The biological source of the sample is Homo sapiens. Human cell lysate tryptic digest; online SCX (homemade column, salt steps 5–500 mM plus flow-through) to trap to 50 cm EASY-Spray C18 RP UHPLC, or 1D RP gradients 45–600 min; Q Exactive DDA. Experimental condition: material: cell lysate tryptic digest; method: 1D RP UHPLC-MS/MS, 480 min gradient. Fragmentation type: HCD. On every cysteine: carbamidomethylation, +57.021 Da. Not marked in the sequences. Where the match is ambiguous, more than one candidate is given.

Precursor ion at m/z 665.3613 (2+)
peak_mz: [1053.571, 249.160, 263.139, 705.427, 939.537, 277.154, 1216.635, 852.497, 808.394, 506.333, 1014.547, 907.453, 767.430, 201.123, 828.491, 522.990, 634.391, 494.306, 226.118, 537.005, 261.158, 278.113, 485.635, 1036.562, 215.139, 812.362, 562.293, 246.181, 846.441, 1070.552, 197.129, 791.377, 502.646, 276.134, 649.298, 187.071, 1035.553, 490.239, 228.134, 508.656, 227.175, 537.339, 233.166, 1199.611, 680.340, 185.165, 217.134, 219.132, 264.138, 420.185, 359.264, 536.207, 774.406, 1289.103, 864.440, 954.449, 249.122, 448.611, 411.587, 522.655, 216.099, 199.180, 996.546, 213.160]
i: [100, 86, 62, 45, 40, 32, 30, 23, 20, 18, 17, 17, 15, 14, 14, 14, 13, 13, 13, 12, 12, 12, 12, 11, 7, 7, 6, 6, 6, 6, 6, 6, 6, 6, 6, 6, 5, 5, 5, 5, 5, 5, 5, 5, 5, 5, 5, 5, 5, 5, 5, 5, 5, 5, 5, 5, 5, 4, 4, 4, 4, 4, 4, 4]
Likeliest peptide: IYNSFAQFLVK [secure, 99%]
Mods: none
Calculated mass: 1328.7129 Da
Error: -3.6 ppm
Explained intensity: 54%
Bonds covered: 9 of 10
From protein: 5'-nucleotidase domain-containing protein 1 (NT5DC1, Q5TFE4)
Location: 33-43
Taxon: Homo sapiens
Neutral mass: 1328.708 Da
Fragment matches: 185.165 (int(LV-CO)) | 213.160 (int(LV)) | 233.166 (int(FL-CO)) | 246.181 (y2) | 249.160 (a2) | 261.158 (int(FL)) | 276.134 (int(QF)) | 277.154 (b2) | 278.113 (int(YN)) | 359.264 (y3) | 420.185 (int(NSFA)) | 506.333 (y4) | 634.391 (y5) | 705.427 (y6) | 852.497 (y7) | 939.537 (y8) | 1035.553 (y9-H2O) | 1053.571 (y9) | 1199.611 (y10-NH3) | 1216.635 (y10)